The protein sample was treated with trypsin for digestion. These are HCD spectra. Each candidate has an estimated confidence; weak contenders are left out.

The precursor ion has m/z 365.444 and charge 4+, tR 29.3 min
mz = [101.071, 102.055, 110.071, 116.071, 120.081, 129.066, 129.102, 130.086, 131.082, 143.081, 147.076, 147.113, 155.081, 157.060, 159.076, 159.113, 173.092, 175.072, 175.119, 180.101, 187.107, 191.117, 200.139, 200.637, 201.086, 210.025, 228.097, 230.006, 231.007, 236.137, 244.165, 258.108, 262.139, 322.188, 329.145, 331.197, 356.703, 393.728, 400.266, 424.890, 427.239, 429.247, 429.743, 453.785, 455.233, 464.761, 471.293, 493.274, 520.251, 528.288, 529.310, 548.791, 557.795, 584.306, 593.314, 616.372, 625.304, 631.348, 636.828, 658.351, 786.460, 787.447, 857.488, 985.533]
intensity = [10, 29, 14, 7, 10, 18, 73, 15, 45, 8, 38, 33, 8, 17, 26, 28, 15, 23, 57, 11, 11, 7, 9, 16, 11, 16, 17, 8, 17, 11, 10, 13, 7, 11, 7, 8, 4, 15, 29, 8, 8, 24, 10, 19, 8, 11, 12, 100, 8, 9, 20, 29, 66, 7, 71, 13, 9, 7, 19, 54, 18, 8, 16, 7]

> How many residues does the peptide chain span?
14 residues in total.

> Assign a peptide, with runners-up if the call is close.
1. VSSAEGAAKEEPKR (prob. 99%)

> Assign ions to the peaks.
{"101.071": "internal GA-CO", "102.055": "imm(E)", "129.066": "internal GA", "131.082": "internal SA-CO", "143.081": "internal AA", "147.076": "internal SS-CO", "157.060": "internal SS-H2O", "159.076": "internal SA", "159.113": "a2", "173.092": "internal AE-CO", "175.072": "internal SS", "175.119": "y1", "187.107": "b2", "200.139": "internal AK", "200.637": "y3 2+", "201.086": "internal AE", "258.108": "internal AEG", "329.145": "internal AEGA", "393.728": "y6 2+", "400.266": "y3", "424.890": "y12 3+", "429.247": "y7 2+", "464.761": "y8 2+", "493.274": "y9 2+", "529.310": "y4", "548.791": "y10-H2O 2+", "557.795": "y10 2+", "584.306": "y11-H2O 2+", "593.314": "y11 2+", "636.828": "y12 2+", "658.351": "y5", "857.488": "y7", "985.533": "y9"}

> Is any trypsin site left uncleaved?
Cleavage was missed after K9 and K13, for a total of 2.

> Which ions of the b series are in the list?
b2.